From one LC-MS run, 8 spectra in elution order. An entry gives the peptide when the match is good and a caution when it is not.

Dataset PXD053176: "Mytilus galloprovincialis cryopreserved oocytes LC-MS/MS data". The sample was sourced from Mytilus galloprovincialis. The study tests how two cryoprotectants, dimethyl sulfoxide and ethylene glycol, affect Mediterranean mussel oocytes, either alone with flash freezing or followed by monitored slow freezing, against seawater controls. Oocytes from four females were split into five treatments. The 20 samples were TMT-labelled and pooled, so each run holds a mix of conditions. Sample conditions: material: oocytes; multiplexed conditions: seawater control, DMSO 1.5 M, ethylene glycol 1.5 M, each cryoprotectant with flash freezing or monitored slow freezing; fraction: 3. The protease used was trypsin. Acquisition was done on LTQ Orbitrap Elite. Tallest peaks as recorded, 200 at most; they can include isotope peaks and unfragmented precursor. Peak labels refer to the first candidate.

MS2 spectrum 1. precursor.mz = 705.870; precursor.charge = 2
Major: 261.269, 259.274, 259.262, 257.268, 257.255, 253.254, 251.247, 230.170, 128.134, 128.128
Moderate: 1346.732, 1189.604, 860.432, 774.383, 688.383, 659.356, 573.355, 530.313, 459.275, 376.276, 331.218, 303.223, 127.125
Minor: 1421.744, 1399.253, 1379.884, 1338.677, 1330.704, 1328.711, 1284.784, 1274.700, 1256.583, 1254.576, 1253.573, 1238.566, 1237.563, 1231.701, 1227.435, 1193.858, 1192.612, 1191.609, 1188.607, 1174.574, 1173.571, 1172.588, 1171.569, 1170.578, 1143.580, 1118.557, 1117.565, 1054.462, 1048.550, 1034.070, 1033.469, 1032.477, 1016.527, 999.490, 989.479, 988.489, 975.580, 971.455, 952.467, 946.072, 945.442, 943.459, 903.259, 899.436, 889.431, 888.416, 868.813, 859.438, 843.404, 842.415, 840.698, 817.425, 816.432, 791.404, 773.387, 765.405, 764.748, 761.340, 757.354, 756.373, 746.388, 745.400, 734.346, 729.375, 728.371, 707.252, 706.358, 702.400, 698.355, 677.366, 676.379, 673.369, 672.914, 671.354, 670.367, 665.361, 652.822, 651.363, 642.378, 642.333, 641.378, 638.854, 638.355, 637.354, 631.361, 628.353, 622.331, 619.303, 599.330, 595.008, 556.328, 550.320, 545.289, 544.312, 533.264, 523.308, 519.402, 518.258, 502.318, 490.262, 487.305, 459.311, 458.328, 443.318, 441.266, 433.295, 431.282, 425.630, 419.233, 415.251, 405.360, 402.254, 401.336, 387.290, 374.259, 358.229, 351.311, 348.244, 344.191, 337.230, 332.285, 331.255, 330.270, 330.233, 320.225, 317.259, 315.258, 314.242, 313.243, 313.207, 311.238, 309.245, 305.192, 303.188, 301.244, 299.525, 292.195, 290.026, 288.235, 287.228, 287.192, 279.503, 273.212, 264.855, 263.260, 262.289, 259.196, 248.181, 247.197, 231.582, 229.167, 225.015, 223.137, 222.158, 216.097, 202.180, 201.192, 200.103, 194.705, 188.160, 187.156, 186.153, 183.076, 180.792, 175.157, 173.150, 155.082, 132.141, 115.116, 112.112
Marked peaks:
m/z 127.125: tag reporter
m/z 128.128: tag reporter
m/z 128.134: tag reporter
m/z 230.170: cleaved tag
m/z 303.223: a1
m/z 331.218: b1
m/z 376.276: y1
m/z 431.282: a2
m/z 441.266: b2-18
m/z 459.275: b2
m/z 459.311: y2-64
m/z 502.318: a3
m/z 523.308: y2
m/z 530.313: b3
m/z 573.355: y3-64
m/z 631.361: a4
m/z 637.354: y3
m/z 638.355: y3 M+1
m/z 642.333: b4-17
m/z 659.356: b4
m/z 688.383: y4-64
m/z 746.388: a5
m/z 756.373: b5-18
m/z 757.354: b5-17
m/z 774.383: b5
m/z 817.425: y5-64
m/z 952.467: y6
m/z 1016.527: y7-64
Potential peptides:
- (tmt)-TQAEN(deam)NM(ox)K(tmt) - high
Monoisotopic mass: 1409.7226 Da | Matched intensity: 36% | Measured neutral mass: 1409.725 Da | Residues the ladder does not order: none

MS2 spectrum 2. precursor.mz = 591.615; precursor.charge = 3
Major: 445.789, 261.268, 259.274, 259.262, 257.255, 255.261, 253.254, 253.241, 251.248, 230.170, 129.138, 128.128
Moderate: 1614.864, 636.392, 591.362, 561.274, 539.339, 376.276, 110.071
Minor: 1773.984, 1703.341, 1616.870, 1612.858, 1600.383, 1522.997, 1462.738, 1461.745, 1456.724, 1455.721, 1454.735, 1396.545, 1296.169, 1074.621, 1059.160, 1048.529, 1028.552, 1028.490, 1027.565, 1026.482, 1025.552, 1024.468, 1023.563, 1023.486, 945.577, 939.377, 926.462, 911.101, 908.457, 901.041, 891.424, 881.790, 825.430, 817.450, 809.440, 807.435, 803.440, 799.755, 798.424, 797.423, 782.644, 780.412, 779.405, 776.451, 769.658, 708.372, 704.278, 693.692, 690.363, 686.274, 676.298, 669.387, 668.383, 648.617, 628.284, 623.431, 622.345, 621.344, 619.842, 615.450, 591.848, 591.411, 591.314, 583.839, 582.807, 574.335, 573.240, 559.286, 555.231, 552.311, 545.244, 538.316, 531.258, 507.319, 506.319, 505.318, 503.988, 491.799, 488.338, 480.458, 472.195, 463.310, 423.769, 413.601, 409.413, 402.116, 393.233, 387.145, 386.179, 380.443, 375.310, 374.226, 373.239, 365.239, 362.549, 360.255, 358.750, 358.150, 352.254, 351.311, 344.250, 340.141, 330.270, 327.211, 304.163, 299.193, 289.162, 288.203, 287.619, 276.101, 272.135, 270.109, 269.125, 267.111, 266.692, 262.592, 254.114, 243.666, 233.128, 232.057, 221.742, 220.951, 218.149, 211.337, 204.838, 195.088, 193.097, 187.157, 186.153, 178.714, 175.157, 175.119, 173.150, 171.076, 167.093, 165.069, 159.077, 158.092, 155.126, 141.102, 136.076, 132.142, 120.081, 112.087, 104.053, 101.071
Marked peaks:
m/z 101.071: imm. Q
m/z 104.053: imm. M
m/z 110.071: imm. H
m/z 128.128: tag reporter
m/z 129.138: tag reporter
m/z 136.076: imm. Y
m/z 167.093: a2
m/z 195.088: b2
m/z 230.170: cleaved tag
m/z 340.141: b3-18
m/z 358.150: b3
m/z 376.276: y1
m/z 472.195: b4
m/z 539.339: y2
m/z 545.244: a5
m/z 555.231: b5-18
m/z 573.240: b5
m/z 636.392: y3
m/z 686.274: b6-18
m/z 704.278: b6
m/z 776.451: y5-18
Potential peptides:
- HGYNTMM(ox)QGTPYK(tmt) - fairly high
Monoisotopic mass: 1771.8225 Da | Matched intensity: 22% | Measured neutral mass: 1771.823 Da | Residues the ladder does not order: H1-G2, M7-T10

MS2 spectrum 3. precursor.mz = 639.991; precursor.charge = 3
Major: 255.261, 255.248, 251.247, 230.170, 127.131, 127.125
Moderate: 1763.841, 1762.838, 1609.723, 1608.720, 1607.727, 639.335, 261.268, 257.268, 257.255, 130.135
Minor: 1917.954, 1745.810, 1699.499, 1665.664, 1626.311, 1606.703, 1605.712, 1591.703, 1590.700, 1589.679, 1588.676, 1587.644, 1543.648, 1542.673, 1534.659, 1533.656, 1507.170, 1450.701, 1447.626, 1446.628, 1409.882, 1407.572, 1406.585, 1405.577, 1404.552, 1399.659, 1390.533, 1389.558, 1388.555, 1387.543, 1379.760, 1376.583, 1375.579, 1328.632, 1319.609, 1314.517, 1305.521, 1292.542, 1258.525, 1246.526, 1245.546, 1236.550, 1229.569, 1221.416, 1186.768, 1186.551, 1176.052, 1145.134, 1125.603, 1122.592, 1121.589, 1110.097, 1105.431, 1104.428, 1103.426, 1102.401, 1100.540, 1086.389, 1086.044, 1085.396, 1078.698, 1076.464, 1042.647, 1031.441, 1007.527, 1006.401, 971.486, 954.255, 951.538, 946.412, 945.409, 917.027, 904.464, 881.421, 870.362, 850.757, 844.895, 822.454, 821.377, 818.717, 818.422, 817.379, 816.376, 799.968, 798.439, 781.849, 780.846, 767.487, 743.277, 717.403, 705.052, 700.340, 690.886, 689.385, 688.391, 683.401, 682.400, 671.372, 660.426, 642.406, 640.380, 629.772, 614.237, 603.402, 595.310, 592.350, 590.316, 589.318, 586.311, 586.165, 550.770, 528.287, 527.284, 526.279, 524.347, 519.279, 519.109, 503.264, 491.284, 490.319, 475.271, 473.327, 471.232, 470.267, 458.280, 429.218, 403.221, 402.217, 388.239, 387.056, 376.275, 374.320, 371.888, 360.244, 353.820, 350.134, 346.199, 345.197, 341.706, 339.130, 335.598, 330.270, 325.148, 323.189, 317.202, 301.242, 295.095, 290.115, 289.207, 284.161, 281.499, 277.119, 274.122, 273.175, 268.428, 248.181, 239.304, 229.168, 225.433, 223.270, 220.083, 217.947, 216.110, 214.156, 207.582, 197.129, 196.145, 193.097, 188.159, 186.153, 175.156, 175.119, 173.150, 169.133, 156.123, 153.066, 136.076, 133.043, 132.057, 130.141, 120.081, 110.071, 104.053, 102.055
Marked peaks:
m/z 102.055: imm. E
m/z 104.053: imm. M
m/z 127.125: tag reporter
m/z 127.131: tag reporter
m/z 130.135: tag reporter
m/z 130.141: tag reporter
m/z 230.170: cleaved tag
m/z 289.207: a1
m/z 317.202: b1
m/z 360.244: a2
m/z 376.275: y1
m/z 388.239: b2
m/z 490.319: y2
m/z 491.284: a3
m/z 519.279: b3
m/z 550.770: y8^2
m/z 590.316: b4
m/z 603.402: y3
m/z 660.426: y4
m/z 671.372: b5-18
m/z 689.385: b5
m/z 700.340: y11^2
m/z 818.422: b6
m/z 971.486: y7
m/z 1100.540: y8
m/z 1229.569: y9
m/z 1258.525: b10
m/z 1328.632: y10
m/z 1399.659: y11
m/z 1542.673: b13
m/z 1917.954: prec
Potential peptides:
- (tmt)-SAMAVEESSDGINK(tmt) and a sodium ion in place of a proton (+21.982 Da), position not fixed by the fragments - low
Measured neutral mass: 1916.951 Da

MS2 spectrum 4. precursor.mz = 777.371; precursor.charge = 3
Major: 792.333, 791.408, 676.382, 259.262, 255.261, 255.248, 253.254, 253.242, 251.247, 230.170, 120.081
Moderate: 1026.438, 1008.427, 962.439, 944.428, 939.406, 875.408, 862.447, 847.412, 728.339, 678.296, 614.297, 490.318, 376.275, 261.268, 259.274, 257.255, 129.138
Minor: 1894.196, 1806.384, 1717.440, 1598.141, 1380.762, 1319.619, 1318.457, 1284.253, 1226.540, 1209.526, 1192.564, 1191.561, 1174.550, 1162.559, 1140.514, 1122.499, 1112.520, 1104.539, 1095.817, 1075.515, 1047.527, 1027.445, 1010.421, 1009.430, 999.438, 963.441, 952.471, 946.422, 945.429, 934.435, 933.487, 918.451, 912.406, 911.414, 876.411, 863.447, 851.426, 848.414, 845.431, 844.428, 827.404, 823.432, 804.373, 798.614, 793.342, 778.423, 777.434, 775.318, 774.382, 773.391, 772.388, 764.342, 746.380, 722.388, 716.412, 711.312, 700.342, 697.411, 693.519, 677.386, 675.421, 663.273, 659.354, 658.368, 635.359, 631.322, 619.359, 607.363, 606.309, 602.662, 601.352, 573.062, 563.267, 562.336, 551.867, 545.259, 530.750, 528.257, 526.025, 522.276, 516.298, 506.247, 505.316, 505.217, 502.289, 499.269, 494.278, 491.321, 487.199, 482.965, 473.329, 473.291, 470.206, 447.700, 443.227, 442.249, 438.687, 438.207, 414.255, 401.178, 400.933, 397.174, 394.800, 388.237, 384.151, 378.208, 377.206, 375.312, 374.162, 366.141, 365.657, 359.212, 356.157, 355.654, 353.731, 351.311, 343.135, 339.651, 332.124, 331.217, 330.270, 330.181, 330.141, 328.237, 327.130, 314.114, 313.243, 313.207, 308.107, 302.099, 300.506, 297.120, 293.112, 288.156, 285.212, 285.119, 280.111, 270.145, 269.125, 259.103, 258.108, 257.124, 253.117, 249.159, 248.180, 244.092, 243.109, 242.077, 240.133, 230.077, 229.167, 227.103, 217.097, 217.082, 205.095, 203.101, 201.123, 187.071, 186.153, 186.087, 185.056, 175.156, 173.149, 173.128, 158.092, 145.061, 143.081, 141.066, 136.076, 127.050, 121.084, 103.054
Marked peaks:
m/z 120.081: imm. F
m/z 121.084: imm. F M+1
m/z 129.138: tag reporter
m/z 230.170: cleaved tag
m/z 243.109: internal-GNA
m/z 244.092: internal-AN(deam)G
m/z 257.124: internal-NAA
m/z 258.108: internal-AAN(deam)
m/z 259.103: internal-SGN
m/z 270.145: internal-SLS-18
m/z 288.156: internal-SLS
m/z 302.099: internal-EGD
m/z 330.141: internal-SGNA
m/z 330.181: y4-17^2
m/z 376.275: y1
m/z 377.206: b1
m/z 378.208: b1 M+1
m/z 442.249: b2-64
m/z 473.291: y2-17
m/z 490.318: y2
m/z 491.321: y2 M+1
m/z 499.269: b3-64
m/z 506.247: b2
m/z 545.259: b3-18
m/z 563.267: b3
m/z 601.352: y3-18
m/z 614.297: b4-64
m/z 619.359: y3
m/z 658.368: y4-18
m/z 659.354: y4-17
m/z 676.382: y4
m/z 677.386: y4 M+1
m/z 678.296: b4
m/z 728.339: b5-64
m/z 764.342: a5
m/z 774.382: y5-17
m/z 775.318: b5-17
m/z 791.408: y5
m/z 792.333: b5
m/z 793.342: b5 M+1
m/z 844.428: y6-18
m/z 845.431: y6-18 M+1
m/z 862.447: y6
m/z 863.447: y6 M+1
m/z 875.408: y15-18^2
m/z 911.414: a6
m/z 933.487: y7
m/z 939.406: b6
m/z 962.439: b7-64
m/z 963.441: b7-64 M+1
m/z 1008.427: b7-18
m/z 1009.430: b7-18 M+1
m/z 1026.438: b7
m/z 1027.445: b7 M+1
m/z 1047.527: y8
m/z 1104.539: y9
m/z 1122.499: b8-17
m/z 1162.559: b9-64
m/z 1174.550: y10-17
m/z 1209.526: b9-17
m/z 1226.540: b9
Potential peptides:
- (tmt)-M(ox)EGDNFSLSGNAAN(deam)GENK(tmt) - high
Monoisotopic mass: 2329.0898 Da | Matched intensity: 48% | Measured neutral mass: 2329.091 Da | Residues the ladder does not order: L8-S9

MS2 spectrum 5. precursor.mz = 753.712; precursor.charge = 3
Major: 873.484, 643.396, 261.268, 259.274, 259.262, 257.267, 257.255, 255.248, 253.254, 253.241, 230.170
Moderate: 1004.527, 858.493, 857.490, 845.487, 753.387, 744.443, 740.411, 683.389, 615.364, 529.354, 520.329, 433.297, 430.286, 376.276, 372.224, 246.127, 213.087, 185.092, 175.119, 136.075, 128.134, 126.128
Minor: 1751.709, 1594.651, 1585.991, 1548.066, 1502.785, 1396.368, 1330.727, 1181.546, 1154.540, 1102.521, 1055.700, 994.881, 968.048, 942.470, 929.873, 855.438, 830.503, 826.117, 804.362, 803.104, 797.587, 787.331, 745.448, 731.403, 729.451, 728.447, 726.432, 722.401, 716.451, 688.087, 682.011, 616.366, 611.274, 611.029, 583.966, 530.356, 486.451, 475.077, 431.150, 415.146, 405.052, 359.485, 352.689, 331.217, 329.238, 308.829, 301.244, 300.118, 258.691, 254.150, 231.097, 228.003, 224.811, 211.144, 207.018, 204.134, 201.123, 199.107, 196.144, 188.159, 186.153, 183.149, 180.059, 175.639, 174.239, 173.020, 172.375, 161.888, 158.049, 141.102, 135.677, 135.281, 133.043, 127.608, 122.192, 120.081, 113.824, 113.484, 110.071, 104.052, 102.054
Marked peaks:
m/z 102.054: imm. E
m/z 104.052: imm. M
m/z 126.128: tag reporter
m/z 128.134: tag reporter
m/z 136.075: imm. Y
m/z 230.170: cleaved tag
m/z 300.118: internal-PDS
m/z 301.244: a1
m/z 329.238: b1
m/z 376.276: y1
m/z 415.146: internal-PDSN(deam)
m/z 430.286: b2
m/z 433.297: y2
m/z 520.329: y3
m/z 529.354: b3
m/z 530.356: b3 M+1
m/z 643.396: b4
m/z 683.389: y4
m/z 716.451: a5
m/z 722.401: y5-18
m/z 726.432: b5-18
m/z 740.411: y5
m/z 744.443: b5
m/z 745.448: b5 M+1
m/z 845.487: a6
m/z 855.438: y6
m/z 873.484: b6
m/z 942.470: y7
m/z 1004.527: b7
m/z 1154.540: y9
Potential peptides:
- (tmt)-VTVNTEMTPDSN(deam)GYSGK(tmt) - high
Monoisotopic mass: 2258.1142 Da | Matched intensity: 37% | Measured neutral mass: 2258.114 Da | Residues the ladder does not order: P9-D10

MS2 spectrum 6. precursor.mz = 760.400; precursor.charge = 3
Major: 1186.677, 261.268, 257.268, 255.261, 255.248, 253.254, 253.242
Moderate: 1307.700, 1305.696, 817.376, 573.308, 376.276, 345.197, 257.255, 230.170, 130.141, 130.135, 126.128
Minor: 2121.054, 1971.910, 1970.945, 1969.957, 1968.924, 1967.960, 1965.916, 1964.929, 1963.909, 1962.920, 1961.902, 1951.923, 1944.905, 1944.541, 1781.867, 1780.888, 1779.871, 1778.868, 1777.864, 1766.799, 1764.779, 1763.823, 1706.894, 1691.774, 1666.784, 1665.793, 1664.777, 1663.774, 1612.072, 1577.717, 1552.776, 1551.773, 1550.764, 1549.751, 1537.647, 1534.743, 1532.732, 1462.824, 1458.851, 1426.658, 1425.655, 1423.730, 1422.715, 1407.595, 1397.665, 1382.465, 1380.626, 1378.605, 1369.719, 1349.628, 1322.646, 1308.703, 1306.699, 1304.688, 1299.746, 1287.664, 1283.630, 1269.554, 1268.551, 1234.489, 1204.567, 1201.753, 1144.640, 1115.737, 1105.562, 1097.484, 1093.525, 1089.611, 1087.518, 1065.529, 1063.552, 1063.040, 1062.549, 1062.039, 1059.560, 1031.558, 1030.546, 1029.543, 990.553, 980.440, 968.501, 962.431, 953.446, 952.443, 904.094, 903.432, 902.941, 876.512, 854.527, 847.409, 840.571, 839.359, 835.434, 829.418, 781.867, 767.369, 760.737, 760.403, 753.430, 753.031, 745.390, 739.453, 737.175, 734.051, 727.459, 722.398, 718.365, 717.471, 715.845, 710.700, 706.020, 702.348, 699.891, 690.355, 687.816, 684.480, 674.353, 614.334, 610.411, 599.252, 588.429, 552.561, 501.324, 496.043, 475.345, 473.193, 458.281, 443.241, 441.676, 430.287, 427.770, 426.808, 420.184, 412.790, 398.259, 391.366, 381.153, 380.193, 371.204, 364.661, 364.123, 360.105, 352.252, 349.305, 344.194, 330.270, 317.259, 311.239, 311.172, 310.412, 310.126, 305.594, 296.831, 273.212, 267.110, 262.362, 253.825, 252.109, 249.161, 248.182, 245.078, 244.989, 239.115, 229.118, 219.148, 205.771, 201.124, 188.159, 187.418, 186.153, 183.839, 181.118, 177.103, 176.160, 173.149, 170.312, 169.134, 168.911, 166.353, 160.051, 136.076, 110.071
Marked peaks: none made
Potential peptides: no reliable match
Measured neutral mass: 2278.178 Da

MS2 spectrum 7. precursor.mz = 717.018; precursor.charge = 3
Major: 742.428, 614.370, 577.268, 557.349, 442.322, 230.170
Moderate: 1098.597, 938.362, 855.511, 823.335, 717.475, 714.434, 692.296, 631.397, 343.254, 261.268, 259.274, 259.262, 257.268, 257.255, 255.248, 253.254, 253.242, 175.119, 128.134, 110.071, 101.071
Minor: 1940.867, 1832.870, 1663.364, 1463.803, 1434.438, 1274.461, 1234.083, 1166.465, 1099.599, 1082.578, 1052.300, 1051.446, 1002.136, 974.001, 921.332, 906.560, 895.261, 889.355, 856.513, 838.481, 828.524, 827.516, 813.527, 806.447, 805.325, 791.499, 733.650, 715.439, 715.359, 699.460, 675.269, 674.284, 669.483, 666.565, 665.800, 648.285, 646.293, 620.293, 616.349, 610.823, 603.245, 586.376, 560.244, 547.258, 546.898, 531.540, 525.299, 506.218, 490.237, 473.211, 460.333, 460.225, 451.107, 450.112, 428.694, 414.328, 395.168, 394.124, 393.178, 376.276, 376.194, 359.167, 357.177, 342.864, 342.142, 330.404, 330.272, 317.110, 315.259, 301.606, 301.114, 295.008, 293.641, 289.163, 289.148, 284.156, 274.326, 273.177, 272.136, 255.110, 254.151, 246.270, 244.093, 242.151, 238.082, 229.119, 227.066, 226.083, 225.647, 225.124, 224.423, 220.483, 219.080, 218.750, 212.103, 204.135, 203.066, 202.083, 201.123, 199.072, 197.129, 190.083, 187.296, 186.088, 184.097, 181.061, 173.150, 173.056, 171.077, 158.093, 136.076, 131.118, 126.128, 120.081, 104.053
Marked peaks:
m/z 101.071: imm. Q
m/z 104.053: imm. M
m/z 126.128: tag reporter
m/z 128.134: tag reporter
m/z 158.093: y1-17
m/z 173.056: internal-N(deam)G
m/z 175.119: y1
m/z 186.088: internal-GQ
m/z 201.123: internal-DI-28
m/z 202.083: internal-SN
m/z 203.066: internal-N(deam)S
m/z 229.119: internal-DI
m/z 230.170: cleaved tag
m/z 242.151: internal-QL
m/z 244.093: internal-QD
m/z 272.136: y2-17
m/z 289.163: y2
m/z 301.114: internal-N(deam)GQ
m/z 315.259: a1
m/z 317.110: internal-N(deam)SN
m/z 343.254: b1
m/z 357.177: internal-LQD
m/z 359.167: y3-17
m/z 376.194: y3
m/z 414.328: a2
m/z 442.322: b2
m/z 473.211: y4-17
m/z 490.237: y4
m/z 557.349: b3
m/z 560.244: y5-17
m/z 577.268: y5
m/z 586.376: a4
m/z 614.370: b4
m/z 674.284: y6-18
m/z 675.269: y6-17
m/z 692.296: y6
m/z 714.434: a5
m/z 715.439: a5 M+1
m/z 742.428: b5
m/z 805.325: y7-18
m/z 823.335: y7
m/z 827.516: a6
m/z 828.524: a6 M+1
m/z 838.481: b6-17
m/z 855.511: b6
m/z 856.513: b6 M+1
m/z 921.332: y8-17
m/z 938.362: y8
m/z 1051.446: y9
m/z 1098.597: b8
m/z 1099.599: b8 M+1
m/z 1166.465: y10
Potential peptides:
- (tmt)-IVN(deam)GQLQDIDMN(deam)SNSNR - high
Monoisotopic mass: 2148.0320 Da | Matched intensity: 65% | Measured neutral mass: 2148.032 Da | Residues the ladder does not order: none

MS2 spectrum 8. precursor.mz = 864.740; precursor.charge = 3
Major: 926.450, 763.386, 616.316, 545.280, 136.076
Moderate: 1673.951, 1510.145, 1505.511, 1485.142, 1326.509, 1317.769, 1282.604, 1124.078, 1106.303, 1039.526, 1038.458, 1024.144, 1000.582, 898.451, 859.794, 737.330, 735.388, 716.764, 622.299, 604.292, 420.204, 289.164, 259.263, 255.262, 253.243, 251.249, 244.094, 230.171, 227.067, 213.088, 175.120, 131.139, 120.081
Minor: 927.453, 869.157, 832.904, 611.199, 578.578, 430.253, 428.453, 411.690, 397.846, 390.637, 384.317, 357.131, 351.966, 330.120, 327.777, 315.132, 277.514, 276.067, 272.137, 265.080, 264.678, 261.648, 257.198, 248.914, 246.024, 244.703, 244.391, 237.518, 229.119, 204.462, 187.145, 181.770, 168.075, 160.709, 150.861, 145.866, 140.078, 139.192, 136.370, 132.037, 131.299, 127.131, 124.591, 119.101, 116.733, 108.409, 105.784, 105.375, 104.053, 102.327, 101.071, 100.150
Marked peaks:
m/z 101.071: imm. Q
m/z 104.053: imm. M
m/z 120.081: imm. F
m/z 127.131: tag reporter
m/z 131.139: tag reporter
m/z 136.076: imm. Y
m/z 175.120: y1
m/z 229.119: internal-DI
m/z 230.171: cleaved tag
m/z 244.094: internal-QD
m/z 272.137: y2-17
m/z 289.164: y2
m/z 420.204: y3
m/z 430.253: b2
m/z 545.280: b3
m/z 604.292: y5-18
m/z 616.316: b4
m/z 622.299: y5
m/z 735.388: a5
m/z 737.330: y6
m/z 763.386: b5
m/z 898.451: a6
m/z 926.450: b6
m/z 927.453: b6 M+1
m/z 1039.526: b7
Potential peptides:
- (tmt)-AEN(deam)AFYLQDIC(cam)NSVDTTMNR - fairly high
Monoisotopic mass: 2591.1835 Da | Matched intensity: 49% | Measured neutral mass: 2591.198 Da | Residues the ladder does not order: A1-E2, Q8-V14